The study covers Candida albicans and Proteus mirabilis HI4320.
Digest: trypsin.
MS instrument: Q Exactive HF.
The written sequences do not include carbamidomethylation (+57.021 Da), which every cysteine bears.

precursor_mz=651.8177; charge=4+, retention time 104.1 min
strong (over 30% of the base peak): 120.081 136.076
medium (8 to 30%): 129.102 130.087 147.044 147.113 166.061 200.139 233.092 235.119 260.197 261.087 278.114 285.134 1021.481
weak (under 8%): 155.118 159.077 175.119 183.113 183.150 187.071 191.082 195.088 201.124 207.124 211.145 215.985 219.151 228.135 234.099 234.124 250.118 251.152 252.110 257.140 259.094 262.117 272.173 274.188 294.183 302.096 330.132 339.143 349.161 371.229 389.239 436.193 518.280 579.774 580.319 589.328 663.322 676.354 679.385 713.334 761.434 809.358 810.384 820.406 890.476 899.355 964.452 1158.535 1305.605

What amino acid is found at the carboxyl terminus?
Lysine, symbol K.

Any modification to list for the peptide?
None to report.

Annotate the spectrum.
120.081  immonium F
129.102  y(1)-H2O
130.087  y(1)-NH3
136.076  immonium Y
147.113  y(1)
159.077  int. SA
183.113  int. SL-H2O
183.150  int. LP-CO
195.088  int. HG
200.139  int. NL-CO
201.124  int. SL
207.124  int. PH-CO
211.145  int. LP
228.135  int. NL
234.124  int. NF-CO
235.119  int. PH
250.118  a(2)
252.110  int. HN
257.140  int. FH-CO
259.094  int. EE
260.197  y(2)
261.087  b(2)-NH3
262.117  int. NF
278.114  b(2)
285.134  int. FH
330.132  int. AEE
339.143  int. HNS
349.161  int. PHN
371.229  y(3)-H2O
389.239  y(3)
436.193  int. PHNS
518.280  y(4)
579.774  y(12)^2+
663.322  int. PHNSLN
676.354  y(6)
809.358  b(7)-NH3
820.406  y(8)
964.452  y(10)
1021.481  y(11)
1158.535  y(12)
1305.605  y(13)

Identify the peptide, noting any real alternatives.
YNLPHNSLNFVFHGGSGSSAEEIK
ID confidence: 99%

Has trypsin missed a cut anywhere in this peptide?
There are none.

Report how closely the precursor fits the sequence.
A theoretical m/z of 651.8174 puts the error at +0.5 ppm.

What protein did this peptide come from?
Fructose-bisphosphate aldolase (fbaA, B4EUH9, Proteus mirabilis), residues 253 to 276.